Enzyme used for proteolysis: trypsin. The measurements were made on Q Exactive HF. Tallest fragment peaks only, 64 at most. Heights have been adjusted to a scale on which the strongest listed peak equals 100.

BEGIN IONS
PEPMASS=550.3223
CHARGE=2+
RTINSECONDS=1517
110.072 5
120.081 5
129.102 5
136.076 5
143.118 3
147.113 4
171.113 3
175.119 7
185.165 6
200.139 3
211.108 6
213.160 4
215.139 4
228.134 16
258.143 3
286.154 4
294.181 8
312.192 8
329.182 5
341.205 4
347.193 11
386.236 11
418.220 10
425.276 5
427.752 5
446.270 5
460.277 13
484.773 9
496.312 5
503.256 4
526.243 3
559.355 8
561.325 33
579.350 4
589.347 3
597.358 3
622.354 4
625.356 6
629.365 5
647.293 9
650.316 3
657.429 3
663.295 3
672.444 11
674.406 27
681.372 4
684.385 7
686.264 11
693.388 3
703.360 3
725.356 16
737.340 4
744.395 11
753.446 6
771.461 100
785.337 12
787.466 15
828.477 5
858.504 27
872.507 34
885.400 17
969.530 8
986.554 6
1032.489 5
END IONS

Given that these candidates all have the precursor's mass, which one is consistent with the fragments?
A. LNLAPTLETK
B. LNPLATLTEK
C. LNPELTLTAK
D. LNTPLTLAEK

D: LNTPLTLAEK. Matches among the b and y ions: 4 for A, 4 for B, 4 for C and 12 for D.

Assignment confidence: 99%
Fragment ions: y1 147.113 | y3 347.193 | y4 460.277 | y5 561.325 | y6 674.406 | y7 771.461 | y7²⁺ 386.236 | y8 872.507 | y9 986.554 | b2 228.134 | b3 329.182 | b7 753.446 | y1-H2O 129.102 | y2-H2O 258.143 | y8-H2O²⁺ 427.752 | y9-NH3 969.530 | y9-H2O²⁺ 484.773 | b2-NH3 211.108 | b6-H2O 622.354 | a2 200.139 | internal LT 215.139 | internal TPL-H2O 294.181 | internal TPL 312.192 | internal PLTL 425.276 | internal PLTLA 496.312 | internal PLTLAE 625.356